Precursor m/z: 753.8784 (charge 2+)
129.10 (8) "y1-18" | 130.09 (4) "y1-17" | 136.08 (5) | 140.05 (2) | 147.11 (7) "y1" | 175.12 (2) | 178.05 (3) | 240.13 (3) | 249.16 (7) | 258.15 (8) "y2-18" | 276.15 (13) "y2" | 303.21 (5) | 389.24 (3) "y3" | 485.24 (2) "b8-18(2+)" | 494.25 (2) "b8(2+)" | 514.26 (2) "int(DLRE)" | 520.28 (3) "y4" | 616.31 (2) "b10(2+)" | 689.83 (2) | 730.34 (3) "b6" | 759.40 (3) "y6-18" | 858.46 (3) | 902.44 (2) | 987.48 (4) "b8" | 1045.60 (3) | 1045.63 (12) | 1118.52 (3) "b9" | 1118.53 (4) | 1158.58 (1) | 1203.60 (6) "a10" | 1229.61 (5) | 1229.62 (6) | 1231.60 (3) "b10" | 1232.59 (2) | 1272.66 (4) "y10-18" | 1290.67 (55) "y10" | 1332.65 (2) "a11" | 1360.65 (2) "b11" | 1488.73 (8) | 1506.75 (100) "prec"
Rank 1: TDLREDKEMIEK
Posterior probability: 0.99
Monoisotopic mass: 1505.7396 Da; Precursor mass error: +1.8 ppm; Intensity explained: 76%; Bonds covered: 6 of 11; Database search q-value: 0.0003; Protein: Ras-related C3 botulinum toxin substrate 1 (NEMVEDRAFT_v1g172175, A7SMN7); Organism: Nematostella vectensis; Order taken from the database: T1-D2, L3-D6, K7-E8

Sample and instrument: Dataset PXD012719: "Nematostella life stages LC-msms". Sample organism: Nematostella vectensis. The protease used was trypsin. Spectra were acquired on Q Exactive. The software merged each recognised isotope cluster into one peak at charge 1.